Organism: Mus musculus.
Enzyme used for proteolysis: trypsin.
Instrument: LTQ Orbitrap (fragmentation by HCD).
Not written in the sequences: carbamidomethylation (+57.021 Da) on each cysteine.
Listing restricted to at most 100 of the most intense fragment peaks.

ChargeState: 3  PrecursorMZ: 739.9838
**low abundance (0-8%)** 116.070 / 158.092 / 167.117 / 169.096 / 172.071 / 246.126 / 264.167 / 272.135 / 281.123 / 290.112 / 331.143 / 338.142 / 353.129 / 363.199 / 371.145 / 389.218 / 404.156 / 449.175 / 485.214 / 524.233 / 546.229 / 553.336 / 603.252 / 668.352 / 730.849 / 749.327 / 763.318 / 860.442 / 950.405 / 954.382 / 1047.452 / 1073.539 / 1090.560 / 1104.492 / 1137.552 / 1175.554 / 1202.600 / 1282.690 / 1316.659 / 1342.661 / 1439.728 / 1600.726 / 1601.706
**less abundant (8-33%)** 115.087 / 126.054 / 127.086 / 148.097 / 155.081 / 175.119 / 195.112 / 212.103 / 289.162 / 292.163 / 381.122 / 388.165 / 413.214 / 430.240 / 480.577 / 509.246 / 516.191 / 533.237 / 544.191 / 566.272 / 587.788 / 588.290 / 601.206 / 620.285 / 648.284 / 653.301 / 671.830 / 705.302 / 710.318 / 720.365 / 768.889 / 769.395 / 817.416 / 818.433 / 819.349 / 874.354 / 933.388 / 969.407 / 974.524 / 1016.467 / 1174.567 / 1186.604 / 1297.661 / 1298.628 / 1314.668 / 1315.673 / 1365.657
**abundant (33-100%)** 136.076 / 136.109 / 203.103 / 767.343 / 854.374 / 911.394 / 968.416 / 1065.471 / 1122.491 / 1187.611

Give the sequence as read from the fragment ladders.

Neutral mass 2216.930 Da (precursor m/z 739.9838, 3+).

With water plus a proton (19.018) as the starting point, the y ladder from the C-terminus reads:
y1 175.119: +156.101 = R
y? 289.162: +114.043 = maybe N, or G + G
y? 509.246: +220.084 = a gap (could be G + Y, in either order)
y? 566.272: +57.026 = G
y? 653.301: +87.029 = S
y? 710.318: +57.017 = G
y? 767.343: +57.025 = G
y? 854.374: +87.031 = S
y? 911.394: +57.020 = G
y? 968.416: +57.022 = G
y? 1065.471: +97.055 = P
y? 1122.491: +57.020 = G
Step from the last y ion to MH+: 1095.45 = an unresolved gap

The b-ion series, read from the N-terminus, with a start of 1.007 (one proton):
b? 331.143: +330.136 = an unresolved gap
b? 388.165: +57.022 = G
b? 485.214: +97.049 = P
b? 648.284: +163.070 = Y
b? 705.302: +57.018 = G
b? 819.349: +114.047 = maybe N, or G + G
b? 933.388: +114.039 = N

Across the two ladders, b 933.388 to the complement of y 1122.491: 163.07 = Y

These singly charged ions give only part of the sequence: [330.136 Da]GPYG[114.047 Da]NYGPGGSGGSG[220.084 Da][114.043 Da]R.

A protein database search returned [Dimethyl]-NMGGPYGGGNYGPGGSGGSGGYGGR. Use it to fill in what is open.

[Dimethyl]-NMG accounts for the 330.136 gap (calc. 330.136).
GG accounts for the 114.047 gap (calc. 114.043).
GY accounts for the 220.084 gap (calc. 220.085).
GG accounts for the 114.043 gap (calc. 114.043).
Whole peptide: calculated 2216.929 Da, measured 2216.930.

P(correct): 0.90
Labelled peaks:
mz,ion
115.087,a1
136.076,imm. Y
158.092,y1-NH3
172.071,internal-GGG
175.119,y1
212.103,internal-GGP
246.126,a2
272.135,y3-NH3
289.162,y3
331.143,b3
388.165,b4
485.214,b5
509.246,y5
524.233,y13-H2O++
533.237,y13++
546.229,internal-PYGGGN
566.272,y6
620.285,a6
648.284,b6
653.301,y7
705.302,b7
710.318,y8
749.327,y9-H2O
767.343,y9
819.349,b9
854.374,y10
911.394,y11
933.388,b10
950.405,y12-H2O
968.416,y12
1047.452,y13-H2O
1065.471,y13
1122.491,y14